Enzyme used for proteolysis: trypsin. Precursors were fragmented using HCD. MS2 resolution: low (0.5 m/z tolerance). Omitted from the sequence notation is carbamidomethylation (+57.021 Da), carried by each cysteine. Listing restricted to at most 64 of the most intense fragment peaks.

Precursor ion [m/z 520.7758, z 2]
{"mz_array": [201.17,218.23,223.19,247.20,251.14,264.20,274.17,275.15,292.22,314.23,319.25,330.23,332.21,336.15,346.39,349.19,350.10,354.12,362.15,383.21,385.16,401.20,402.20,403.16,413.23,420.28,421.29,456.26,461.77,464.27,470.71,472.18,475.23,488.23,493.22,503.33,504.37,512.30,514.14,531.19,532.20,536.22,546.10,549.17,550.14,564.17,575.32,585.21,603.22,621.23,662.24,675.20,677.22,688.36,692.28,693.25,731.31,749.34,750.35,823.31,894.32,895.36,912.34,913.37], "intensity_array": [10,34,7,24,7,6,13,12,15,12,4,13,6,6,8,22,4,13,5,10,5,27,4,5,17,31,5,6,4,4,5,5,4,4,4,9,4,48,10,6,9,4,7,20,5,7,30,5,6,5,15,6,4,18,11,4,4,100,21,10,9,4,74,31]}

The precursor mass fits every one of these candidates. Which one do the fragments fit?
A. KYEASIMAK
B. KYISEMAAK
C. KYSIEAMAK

Answer: C
Totals of matched b and y ions: 13 for A, 11 for B and 15 for C.

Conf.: very strong
Assigned peaks: y2-NH3 = 201.17; y2 = 218.23; a2 = 264.20; b2-H2O = 274.17; b2 = 292.22; y3 = 349.19; y3 isotope = 350.10; b3-NH3 = 362.15; y4 = 420.28; y4 isotope = 421.29; a4 = 464.27; b4-NH3 = 475.23; y5-H2O = 531.19; y5-NH3 = 532.20; y5 = 549.17; y5 isotope = 550.14; b5-H2O = 603.22; b5 = 621.23; y6 = 662.24; b6-NH3 = 675.20; b6 = 692.28; b6 isotope = 693.25; y7-H2O = 731.31; y7 = 749.34; y7 isotope = 750.35; b7 = 823.31; b8 = 894.32; y8 = 912.34; y8 isotope = 913.37